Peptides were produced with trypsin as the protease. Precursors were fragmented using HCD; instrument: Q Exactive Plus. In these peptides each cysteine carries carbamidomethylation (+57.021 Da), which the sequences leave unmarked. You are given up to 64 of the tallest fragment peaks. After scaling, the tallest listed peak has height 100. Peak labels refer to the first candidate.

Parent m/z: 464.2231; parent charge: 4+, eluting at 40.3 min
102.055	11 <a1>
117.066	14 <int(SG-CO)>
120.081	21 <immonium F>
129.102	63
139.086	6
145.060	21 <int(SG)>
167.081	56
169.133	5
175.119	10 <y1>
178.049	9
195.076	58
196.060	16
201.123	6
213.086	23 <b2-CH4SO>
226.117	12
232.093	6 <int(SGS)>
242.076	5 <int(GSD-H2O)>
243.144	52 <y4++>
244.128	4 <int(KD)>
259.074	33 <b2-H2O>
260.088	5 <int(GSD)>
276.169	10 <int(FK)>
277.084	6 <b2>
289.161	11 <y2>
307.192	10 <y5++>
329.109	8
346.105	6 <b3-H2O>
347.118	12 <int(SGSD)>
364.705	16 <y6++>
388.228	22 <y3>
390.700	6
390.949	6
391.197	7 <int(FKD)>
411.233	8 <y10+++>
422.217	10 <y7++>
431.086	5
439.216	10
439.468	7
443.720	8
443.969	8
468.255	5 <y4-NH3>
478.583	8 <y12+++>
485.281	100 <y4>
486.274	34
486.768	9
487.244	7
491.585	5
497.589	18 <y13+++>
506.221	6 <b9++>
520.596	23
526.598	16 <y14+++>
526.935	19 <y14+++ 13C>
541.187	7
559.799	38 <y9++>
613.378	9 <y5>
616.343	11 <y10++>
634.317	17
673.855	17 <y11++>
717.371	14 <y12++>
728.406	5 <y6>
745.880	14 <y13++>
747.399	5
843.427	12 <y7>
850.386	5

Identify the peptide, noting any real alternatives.
EM[Oxidation]SGSDIFKDDKPVNR
Match confidence: 0.99

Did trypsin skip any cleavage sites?
Yes, 1: after K9.

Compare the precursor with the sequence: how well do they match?
theoretical_mz=464.2229; error=+0.4 ppm.

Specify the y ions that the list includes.
y1, y2, y3, y4, y5, y6, y7, y9, y10, y11, y12, y13 and y14.

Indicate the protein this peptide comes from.
DUF4057 domain-containing protein (Mp_1g05870, A0AAF6ALY6), residues 329 to 344 (other genes whose proteins hold it: 1).